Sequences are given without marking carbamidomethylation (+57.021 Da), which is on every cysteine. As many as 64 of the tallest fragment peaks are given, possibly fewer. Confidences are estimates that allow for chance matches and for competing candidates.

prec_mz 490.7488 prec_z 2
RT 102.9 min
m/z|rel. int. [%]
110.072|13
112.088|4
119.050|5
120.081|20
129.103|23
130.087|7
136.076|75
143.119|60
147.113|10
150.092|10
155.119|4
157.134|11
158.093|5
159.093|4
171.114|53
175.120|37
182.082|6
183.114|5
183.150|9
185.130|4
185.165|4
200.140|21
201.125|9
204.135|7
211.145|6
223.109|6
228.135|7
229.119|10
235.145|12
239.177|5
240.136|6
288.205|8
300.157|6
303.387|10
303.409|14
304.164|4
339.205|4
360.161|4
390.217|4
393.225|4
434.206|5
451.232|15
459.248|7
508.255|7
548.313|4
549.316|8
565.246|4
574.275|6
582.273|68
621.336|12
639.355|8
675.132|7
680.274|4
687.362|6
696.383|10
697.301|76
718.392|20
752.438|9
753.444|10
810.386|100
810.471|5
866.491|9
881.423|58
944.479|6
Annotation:
ion	m/z
y(6)	810.39
y(5)	697.30
y(4)	582.27
a(2)	143.12
y(7)	881.42
b(2)	171.11
y(1)	175.12
immonium F	120.08
y(3)	451.23
int. AL-CO	157.13
int. LD	229.12
int. LD-CO	201.13
int. ALD	300.16
y(3)-NH3	434.21
y(1)-NH3	158.09
int. AL	185.13
y(2)	304.16
int. LDM	360.16
y(5)-NH3	680.27
y(4)-NH3	565.25
immonium R-NH3	112.09
Rank 1: VALDMFER, probability 99%
Mods: none | Calculated monoisotopic mass: 979.4797 Da | Error: +3.4 ppm | Explained intensity: 57% | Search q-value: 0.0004 | From protein: Small ribosomal subunit protein mS39 (Ptcd3, A1Z9A8) | Precursor neutral mass: 979.483 Da | Order not shown by the fragments: none

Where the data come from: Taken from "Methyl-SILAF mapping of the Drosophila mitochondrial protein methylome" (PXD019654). This one is from Drosophila melanogaster. Digested with trypsin. Ions fragmented via HCD.